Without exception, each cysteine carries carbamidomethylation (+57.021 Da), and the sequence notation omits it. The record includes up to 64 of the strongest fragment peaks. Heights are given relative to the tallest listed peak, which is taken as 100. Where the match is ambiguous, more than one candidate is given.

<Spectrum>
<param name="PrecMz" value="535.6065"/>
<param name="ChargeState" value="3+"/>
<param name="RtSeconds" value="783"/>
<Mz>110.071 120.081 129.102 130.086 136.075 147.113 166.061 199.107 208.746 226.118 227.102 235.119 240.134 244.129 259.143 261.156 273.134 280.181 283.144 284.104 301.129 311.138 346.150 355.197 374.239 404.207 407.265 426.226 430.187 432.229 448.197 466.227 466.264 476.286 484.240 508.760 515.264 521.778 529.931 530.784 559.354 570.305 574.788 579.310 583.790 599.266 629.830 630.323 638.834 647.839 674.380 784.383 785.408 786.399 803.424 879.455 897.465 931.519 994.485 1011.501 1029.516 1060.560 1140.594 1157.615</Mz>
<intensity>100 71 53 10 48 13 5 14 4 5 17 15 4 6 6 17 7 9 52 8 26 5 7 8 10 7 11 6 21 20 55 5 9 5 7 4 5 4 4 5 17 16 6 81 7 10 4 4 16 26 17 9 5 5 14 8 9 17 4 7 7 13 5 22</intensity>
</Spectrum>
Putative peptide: FYHPEKEDGKLNK (99%)
Modifications: none
Elemental formula: C73H109N19O22
Precursor mass error: -1.1 ppm
Explained intensity: 86%
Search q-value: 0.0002
Source protein: Complement C3 (C3, P01024)
Location: 1492-1504
Species: Homo sapiens
Identified fragments: 110.071 is immonium H, 120.081 is immonium F, 129.102 is y1-H2O, 130.086 is y1-NH3, 136.075 is immonium Y, 147.113 is y1, 199.107 is internal PE-CO, 227.102 is internal PE, 235.119 is internal HP, 244.129 is y2-NH3, 261.156 is y2, 273.134 is internal YH-CO, 280.181 is y5^2, 283.144 is a2, 301.129 is internal YH, 311.138 is b2, 355.197 is internal PEK, 374.239 is y3, 430.187 is b3-H2O, 432.229 is y11^3, 448.197 is b3, 466.264 is y8^2, 484.240 is internal PEKE, 521.778 is y9-H2O^2, 529.931 is precursor-NH3^3, 530.784 is y9^2, 559.354 is y5, 570.305 is y10-H2O^2, 579.310 is y10^2, 599.266 is internal PEKED, 638.834 is y11-H2O^2, 647.839 is y11^2, 674.380 is y6, 784.383 is b6-H2O, 785.408 is y7-H2O, 786.399 is y7-NH3, 803.424 is y7, 931.519 is y8, 1060.560 is y9, 1140.594 is y10-NH3, 1157.615 is y10

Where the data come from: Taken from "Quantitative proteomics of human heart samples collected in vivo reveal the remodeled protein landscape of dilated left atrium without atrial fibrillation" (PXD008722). Sample: Homo sapiens. Protease used: trypsin. Acquisition: HCD on Q Exactive.